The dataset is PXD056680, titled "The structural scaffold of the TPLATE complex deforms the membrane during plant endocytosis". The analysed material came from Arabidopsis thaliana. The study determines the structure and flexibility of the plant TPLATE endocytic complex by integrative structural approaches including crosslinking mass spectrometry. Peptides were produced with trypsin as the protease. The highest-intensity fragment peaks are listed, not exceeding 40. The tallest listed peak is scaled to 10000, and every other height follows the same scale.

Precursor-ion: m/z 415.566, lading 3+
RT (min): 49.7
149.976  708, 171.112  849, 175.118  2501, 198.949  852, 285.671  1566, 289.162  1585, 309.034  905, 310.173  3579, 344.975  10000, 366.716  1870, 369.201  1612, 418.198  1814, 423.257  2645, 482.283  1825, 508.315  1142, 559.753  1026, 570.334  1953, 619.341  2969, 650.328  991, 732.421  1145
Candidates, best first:
  DNGLLLHIH[Carbamidomethyl]R	0.90
Modified residues: carbamidomethylation on H9; Chemical formula: C54H89N19O15; Calculated mass: 1243.6786 Da; Share of listed intensity explained: 48%; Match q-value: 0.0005; Residues the ladder does not order: D1-N2, G3-L4
Peak labels:
int. GL 171.112
y1 175.118
y4²⁺ 310.173
y5²⁺ 366.716
y2 369.201
y6²⁺ 423.257
y3 482.283
y8²⁺ 508.315
y4 619.341
y5 732.421